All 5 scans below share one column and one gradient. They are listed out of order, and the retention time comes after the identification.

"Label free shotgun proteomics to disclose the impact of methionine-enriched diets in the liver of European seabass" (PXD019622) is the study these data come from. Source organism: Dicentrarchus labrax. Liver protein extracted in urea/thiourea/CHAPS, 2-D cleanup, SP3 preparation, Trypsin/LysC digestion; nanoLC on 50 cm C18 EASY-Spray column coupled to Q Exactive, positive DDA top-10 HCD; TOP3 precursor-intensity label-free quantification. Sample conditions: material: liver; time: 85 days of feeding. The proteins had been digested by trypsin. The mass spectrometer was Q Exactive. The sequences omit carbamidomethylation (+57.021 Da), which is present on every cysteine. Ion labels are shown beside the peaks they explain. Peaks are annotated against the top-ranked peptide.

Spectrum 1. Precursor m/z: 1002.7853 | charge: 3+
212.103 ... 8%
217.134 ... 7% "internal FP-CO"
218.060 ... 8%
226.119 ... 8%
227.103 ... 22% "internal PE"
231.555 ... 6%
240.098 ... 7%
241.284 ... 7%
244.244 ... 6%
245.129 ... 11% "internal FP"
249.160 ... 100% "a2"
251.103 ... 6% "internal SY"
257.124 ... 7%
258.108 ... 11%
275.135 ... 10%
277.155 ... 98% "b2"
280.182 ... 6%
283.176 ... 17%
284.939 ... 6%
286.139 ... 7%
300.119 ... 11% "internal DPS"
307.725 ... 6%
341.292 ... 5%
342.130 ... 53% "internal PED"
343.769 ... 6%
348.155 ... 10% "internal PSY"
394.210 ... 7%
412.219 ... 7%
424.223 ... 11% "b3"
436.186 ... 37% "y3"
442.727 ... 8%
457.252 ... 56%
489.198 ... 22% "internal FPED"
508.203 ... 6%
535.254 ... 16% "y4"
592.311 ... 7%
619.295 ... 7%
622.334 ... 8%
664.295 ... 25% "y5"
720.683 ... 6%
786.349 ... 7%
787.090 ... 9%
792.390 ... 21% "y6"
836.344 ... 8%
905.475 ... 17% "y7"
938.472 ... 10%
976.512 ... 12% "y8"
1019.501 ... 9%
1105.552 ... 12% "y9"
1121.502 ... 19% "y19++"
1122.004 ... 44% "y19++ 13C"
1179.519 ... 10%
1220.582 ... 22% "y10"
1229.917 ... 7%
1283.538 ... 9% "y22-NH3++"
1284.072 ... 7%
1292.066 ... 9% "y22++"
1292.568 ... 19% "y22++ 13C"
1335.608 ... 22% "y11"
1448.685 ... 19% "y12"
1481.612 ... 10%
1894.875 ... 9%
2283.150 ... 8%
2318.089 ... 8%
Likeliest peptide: YLFPEDPSYSNNMIDDEALKEVCEK, near certain
Retention time: 117.0 min

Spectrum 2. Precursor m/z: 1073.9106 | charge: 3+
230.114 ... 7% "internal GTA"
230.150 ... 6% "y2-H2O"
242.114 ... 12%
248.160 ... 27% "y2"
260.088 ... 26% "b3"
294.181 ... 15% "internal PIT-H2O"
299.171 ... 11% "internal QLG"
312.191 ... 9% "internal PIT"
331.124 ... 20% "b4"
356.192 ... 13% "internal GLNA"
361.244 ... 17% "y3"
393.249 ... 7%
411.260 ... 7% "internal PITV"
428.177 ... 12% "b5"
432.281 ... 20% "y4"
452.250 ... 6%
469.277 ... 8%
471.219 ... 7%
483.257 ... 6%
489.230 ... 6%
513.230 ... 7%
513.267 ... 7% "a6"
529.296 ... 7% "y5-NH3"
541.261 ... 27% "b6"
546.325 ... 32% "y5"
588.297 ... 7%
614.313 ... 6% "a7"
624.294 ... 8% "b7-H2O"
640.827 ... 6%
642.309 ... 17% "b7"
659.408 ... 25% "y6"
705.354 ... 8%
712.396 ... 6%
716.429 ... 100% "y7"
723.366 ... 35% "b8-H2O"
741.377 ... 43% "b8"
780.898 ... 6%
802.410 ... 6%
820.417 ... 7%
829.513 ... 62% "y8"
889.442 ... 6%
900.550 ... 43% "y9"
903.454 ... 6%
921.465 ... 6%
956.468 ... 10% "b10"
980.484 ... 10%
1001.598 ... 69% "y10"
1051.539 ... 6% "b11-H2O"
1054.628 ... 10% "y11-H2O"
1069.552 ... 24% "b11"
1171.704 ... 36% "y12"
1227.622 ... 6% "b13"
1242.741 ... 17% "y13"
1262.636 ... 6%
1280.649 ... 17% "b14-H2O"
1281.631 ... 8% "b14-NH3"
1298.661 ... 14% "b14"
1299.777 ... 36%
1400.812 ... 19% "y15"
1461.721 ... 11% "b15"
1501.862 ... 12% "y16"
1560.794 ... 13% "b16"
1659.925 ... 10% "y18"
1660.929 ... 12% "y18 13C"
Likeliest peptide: SGDAPITVSQLGTAYVSATTGAVATALGLNALTK, near certain
Retention time: 150.8 min

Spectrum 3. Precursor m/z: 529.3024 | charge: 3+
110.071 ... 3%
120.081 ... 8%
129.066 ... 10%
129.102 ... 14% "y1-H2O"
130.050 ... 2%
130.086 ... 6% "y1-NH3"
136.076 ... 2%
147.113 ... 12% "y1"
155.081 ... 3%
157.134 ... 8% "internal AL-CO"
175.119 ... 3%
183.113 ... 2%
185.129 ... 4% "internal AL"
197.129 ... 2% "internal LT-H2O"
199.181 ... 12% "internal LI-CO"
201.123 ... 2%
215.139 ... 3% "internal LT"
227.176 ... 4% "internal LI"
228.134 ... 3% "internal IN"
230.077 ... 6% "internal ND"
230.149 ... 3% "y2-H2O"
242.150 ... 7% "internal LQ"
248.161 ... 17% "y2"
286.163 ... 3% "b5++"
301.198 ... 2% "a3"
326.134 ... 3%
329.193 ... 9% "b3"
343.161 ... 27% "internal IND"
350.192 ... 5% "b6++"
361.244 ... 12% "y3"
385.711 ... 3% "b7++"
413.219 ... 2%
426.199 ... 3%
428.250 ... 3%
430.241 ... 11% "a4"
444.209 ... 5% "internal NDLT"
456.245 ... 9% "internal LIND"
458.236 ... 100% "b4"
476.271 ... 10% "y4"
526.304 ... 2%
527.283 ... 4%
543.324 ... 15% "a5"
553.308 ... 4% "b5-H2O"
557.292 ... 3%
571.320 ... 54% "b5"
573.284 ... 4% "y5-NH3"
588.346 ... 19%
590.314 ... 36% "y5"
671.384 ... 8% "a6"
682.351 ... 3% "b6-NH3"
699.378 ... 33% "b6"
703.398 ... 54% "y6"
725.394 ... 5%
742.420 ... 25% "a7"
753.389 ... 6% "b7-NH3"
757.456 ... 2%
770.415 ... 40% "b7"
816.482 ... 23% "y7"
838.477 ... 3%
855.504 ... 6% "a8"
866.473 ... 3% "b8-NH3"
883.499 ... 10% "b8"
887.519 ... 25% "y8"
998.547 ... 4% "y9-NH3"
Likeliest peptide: RTAELQALINDLTK, near certain
Retention time: 112.5 min

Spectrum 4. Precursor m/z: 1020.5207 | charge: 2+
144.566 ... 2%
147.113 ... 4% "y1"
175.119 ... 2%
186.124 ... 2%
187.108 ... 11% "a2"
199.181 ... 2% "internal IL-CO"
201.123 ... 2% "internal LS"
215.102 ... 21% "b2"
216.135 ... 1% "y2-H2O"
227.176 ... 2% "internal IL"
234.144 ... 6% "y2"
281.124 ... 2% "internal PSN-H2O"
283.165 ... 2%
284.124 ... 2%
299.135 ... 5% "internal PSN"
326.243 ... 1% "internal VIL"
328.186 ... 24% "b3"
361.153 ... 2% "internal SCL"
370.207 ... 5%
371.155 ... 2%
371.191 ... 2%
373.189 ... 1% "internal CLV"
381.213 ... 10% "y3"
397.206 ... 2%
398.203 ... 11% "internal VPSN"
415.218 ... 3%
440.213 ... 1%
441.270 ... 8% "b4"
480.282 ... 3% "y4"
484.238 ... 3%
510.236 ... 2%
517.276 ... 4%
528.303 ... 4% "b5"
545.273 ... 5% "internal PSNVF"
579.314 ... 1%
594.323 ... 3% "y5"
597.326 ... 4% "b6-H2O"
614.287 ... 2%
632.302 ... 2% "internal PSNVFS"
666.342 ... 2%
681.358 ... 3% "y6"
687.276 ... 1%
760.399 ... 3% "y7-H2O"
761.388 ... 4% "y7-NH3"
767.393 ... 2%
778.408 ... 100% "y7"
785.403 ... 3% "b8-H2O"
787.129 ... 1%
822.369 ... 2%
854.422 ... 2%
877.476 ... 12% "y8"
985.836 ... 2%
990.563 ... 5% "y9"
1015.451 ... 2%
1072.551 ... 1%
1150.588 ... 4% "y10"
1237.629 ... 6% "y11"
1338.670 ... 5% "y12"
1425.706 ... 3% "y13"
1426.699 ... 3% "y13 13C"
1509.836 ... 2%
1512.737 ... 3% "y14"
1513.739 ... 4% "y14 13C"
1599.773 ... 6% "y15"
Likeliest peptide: DVILSSSTSCLVPSNVFSK, near certain
Retention time: 122.2 min

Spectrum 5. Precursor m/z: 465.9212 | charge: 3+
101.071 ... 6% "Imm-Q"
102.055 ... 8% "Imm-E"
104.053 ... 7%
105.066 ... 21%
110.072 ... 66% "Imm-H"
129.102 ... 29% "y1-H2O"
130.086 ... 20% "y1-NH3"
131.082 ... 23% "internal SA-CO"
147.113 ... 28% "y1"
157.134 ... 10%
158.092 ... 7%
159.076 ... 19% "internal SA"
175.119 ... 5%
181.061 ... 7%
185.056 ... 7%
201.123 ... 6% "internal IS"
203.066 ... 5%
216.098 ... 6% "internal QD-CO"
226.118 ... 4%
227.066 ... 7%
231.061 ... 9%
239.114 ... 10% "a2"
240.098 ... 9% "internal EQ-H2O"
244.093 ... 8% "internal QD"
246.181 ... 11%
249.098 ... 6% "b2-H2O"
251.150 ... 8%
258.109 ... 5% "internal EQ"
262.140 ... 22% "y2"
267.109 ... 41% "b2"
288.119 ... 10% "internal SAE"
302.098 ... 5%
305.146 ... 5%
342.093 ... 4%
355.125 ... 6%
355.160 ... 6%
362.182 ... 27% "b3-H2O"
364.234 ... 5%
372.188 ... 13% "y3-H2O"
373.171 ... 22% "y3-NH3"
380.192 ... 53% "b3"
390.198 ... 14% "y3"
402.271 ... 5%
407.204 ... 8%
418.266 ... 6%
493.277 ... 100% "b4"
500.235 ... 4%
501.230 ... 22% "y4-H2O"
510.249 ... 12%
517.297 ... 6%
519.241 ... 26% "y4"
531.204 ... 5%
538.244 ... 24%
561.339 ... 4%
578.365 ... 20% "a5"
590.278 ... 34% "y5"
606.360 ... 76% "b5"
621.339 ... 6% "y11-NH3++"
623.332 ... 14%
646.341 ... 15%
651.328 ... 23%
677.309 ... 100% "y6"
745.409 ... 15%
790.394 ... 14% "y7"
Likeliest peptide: HEILLISAEQDK, near certain
Retention time: 53.6 min